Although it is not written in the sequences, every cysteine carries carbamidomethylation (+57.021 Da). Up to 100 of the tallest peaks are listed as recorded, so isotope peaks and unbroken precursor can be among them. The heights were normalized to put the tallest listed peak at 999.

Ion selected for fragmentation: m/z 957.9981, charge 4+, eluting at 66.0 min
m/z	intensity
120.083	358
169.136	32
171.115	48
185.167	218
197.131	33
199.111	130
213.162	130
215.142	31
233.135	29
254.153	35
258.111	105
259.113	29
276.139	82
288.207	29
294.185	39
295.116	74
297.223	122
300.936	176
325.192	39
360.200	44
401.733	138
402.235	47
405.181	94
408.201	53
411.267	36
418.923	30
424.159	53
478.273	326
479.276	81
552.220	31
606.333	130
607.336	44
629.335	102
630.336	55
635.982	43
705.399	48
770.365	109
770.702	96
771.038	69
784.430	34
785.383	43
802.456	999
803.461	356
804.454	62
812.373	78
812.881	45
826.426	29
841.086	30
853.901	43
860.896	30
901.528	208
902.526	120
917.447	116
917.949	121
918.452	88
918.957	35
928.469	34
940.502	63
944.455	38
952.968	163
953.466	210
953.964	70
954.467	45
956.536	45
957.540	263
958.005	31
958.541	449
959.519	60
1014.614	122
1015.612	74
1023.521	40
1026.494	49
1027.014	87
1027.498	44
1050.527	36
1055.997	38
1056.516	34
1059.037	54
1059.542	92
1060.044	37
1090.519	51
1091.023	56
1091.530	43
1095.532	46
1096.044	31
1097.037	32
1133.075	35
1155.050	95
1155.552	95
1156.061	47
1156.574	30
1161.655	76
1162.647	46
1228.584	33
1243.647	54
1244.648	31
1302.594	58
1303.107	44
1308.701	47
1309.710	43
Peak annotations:
y2 +FK 294.185
y4 +PS 478.273
y6 +GA 606.333
y7 +V 705.399
y8 +P 802.456
y8^2 401.733
y9 +V 901.528
y10 +I 1014.614
y11 +M(ox) 1161.655
y12 +F 1308.701
b2 +VL 213.162
b4 +PT 411.267
b20^2 1023.521
b21^2 +A 1059.037
y17-17^2 940.502
b21-17^2 1050.527
a2 185.167
internal VP-28 169.136
internal PT-28 171.115
internal VP 197.131
internal PT 199.111
internal PVG 254.153
internal QE 258.111
internal FQ 276.139
internal FM(ox) 295.116
internal PVGA 325.192
internal M(ox)IV 360.200
internal FQE 405.181
internal FM(ox)I 408.201
internal EFM(ox) 424.159
internal QEFM(ox) 552.220
imm. F 120.083
internal QE+i 259.113
y8^2+i 402.235
y4+i 479.276
y6+i 607.336
y8+i 803.461
y9+i 902.526
y10+i 1015.612
b21^2+i 1059.542
b21^2+2i 1060.044
y12+i 1309.710
Best match: VLPTPMMNIINGGSHSDAPIAFQEFM(ox)IVPVGAPSFK
Certainty: 0.90
Other contenders: none close
Mods: oxidation on M26; Formula: C174H270N42O49S3; Calculated mass: 3827.9089 Da; Error: +14.2 ppm; Matched intensity: 54%; Protein: Enolase (eno, A0AAW9JYH5); Location: 141-176; Organism: Carnobacterium maltaromaticum; Neutral mass: 3827.963 Da

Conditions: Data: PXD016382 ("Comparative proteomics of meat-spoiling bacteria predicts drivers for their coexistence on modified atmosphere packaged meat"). Recorded for this sample: material: bacterial cells; medium: meat simulation medium; time: exponential growth phase. For digestion, trypsin was used. The spectra come from Q Exactive HF-X, and fragmentation was by HCD.